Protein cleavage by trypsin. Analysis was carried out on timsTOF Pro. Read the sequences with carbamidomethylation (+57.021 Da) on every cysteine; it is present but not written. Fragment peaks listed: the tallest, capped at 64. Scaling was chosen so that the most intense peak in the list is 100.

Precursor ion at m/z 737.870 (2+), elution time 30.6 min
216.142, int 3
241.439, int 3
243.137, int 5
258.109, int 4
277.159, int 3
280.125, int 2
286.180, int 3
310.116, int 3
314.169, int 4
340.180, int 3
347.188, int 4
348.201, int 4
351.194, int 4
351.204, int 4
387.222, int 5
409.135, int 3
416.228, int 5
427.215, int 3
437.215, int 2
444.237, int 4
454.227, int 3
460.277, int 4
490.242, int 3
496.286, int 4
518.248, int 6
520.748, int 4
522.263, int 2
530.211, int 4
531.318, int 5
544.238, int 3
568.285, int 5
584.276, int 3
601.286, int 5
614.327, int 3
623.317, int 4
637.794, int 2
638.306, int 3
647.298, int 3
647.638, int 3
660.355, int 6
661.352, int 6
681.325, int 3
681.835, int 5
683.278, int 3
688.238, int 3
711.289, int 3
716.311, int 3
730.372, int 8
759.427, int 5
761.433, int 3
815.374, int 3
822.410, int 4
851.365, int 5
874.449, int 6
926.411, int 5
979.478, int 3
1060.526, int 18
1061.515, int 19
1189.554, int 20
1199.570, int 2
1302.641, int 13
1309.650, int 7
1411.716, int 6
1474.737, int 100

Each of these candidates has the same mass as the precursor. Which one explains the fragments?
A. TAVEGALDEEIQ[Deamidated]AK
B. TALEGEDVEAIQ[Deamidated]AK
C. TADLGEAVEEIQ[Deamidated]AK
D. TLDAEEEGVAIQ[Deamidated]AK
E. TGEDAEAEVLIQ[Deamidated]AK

TALEGEDVEAIQ[Deamidated]AK, option B. Matches among the b and y ions: 3 for A, 13 for B, 3 for C, 3 for D and 2 for E.

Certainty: 95%
Peaks accounted for: 1474.737 is parent | 1189.554 is y11 | 1060.526 is y10 | 1302.641 is y12 | 660.355 is y6 | 874.449 is y8 | 531.318 is y5 | 759.427 is y7 | 601.286 is b6 | 926.411 is b9-H2O | 460.277 is y4 | 314.169 is int. ALE | 347.188 is y3 | 454.227 is b5-H2O | 815.374 is b8 | 286.180 is b3 | 716.311 is b7